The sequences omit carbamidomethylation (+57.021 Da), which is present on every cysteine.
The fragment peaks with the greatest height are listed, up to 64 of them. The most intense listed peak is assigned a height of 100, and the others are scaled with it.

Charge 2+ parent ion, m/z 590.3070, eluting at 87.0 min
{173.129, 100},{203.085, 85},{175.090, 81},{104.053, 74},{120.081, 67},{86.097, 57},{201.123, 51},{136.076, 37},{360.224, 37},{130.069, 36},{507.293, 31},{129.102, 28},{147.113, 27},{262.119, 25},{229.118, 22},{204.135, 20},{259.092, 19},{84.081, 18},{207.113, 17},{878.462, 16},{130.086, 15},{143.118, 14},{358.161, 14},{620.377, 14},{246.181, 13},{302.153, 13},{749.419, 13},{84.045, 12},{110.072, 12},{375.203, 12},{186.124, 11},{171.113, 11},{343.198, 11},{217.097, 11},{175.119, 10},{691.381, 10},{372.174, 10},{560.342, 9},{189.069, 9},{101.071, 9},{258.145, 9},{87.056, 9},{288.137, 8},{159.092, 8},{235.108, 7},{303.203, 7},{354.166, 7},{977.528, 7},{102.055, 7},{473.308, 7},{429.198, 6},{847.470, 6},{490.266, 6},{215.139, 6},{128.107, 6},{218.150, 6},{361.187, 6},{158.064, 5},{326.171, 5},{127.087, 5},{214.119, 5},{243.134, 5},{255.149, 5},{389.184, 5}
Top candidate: MAVEEIFNVK [99%]
Mods: none
Monoisotopic mass: 1178.6005 Da
Error: -0.9 ppm
Intensity explained: 66%
Species: Staphylococcus aureus
Fragment annotation: 147.113 y1, 246.181 y2, 360.224 y3, 507.293 y4, 620.377 y5, 749.419 y6, 878.462 y7, 977.528 y8, 203.085 b2, 302.153 b3, 129.102 y1-H2O, 130.086 y1-NH3, 343.198 y3-NH3, 490.266 y4-NH3, 175.090 a2, 143.118 int AV-CO, 171.113 int AV, 186.124 int NV-CO, 214.119 int NV, 215.139 int EI-CO, 229.118 int VE, 243.134 int EI, 259.092 int EE, 262.119 int FN, 354.166 int EEI-H2O, 358.161 int VEE, 361.187 int FNV, 372.174 int EEI, 375.203 int IFN, 429.198 int AVEE, 84.045 E-H2O immonium, 84.081 K-NH3 immonium, 86.097 L/I immonium, 87.056 N immonium, 102.055 E immonium, 104.053 M immonium, 120.081 F immonium
Probably co-isolated: SIMGVMSLGVGK (2+), giving 201.123 b2, 204.135 y2, 303.203 y3, 389.184 b4, 473.308 y5, 560.342 y6, 691.381 y7, 847.470 y9

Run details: Biological source: Staphylococcus aureus. Sample details: strain: SA191REV (sequence type 239); material: cells; medium: LB. The proteins were cleaved with trypsin. MS used: Q Exactive HF.